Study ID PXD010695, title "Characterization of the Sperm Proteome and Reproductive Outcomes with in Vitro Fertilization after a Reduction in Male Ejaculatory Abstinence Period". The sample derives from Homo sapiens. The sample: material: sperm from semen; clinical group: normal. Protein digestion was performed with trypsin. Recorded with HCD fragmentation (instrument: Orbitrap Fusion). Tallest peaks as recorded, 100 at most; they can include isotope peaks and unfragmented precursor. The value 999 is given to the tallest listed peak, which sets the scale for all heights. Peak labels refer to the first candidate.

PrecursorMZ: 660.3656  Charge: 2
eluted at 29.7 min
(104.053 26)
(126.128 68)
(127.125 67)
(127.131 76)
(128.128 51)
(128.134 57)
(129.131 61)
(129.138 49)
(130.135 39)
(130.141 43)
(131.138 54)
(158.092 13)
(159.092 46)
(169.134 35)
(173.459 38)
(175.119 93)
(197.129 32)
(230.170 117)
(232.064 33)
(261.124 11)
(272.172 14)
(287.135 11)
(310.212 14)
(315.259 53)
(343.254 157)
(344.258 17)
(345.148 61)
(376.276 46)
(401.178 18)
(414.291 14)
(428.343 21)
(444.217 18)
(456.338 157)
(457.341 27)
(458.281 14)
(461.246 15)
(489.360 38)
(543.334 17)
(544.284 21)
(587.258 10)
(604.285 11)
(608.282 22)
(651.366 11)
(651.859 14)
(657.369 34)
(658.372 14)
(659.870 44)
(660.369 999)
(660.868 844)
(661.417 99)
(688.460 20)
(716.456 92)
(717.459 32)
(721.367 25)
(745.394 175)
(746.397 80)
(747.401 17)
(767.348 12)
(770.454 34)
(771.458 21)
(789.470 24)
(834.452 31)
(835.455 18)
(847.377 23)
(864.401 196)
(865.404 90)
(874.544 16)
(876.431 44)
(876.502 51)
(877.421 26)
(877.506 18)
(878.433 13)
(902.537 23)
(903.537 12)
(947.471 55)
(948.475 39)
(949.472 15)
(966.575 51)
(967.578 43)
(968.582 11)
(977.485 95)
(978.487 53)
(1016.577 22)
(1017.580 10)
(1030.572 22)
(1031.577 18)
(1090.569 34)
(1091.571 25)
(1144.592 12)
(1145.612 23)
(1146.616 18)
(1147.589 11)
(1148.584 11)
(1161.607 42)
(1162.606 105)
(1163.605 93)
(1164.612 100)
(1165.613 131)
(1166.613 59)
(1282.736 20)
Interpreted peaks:
mz,ion
175.119,y1+
604.285,y4+
767.348,y5+
864.401,y6+
977.485,y7+
343.254,b1+
456.338,b2+
716.456,b4+
902.537,b5+
1016.577,b6+
1145.612,b7+
158.092,y1-NH3+
287.135,y2-NH3+
401.178,y3-NH3+
587.258,y4-NH3+
847.377,y6-NH3+
315.259,a1+
428.343,a2+
688.460,a4+
874.544,a5+
651.366,parent-H2O++
651.859,parent-NH3++
660.369,parent++
159.092,W immonium
230.170,cleaved tag
126.128,reporter ion
127.125,reporter ion
127.131,reporter ion
128.128,reporter ion
128.134,reporter ion
129.131,reporter ion
129.138,reporter ion
130.135,reporter ion
130.141,reporter ion
131.138,reporter ion
344.258,b1+ iso1
457.341,b2+ iso1
660.868,parent++ iso1
717.459,b4+ iso1
865.404,y6+ iso1
903.537,b5+ iso1
978.487,y7+ iso1
1017.580,b6+ iso1
1146.616,b7+ iso1
Candidate: [TMT6plex]-LLPYWNER
Certainty: secure
Monoisotopic mass: 1318.7237 Da
Precursor error: -5.3 ppm
Intensity explained: 65%
Organism: Homo sapiens
Precursor neutral mass: 1318.717 Da
Order not fixed by the main ion series: none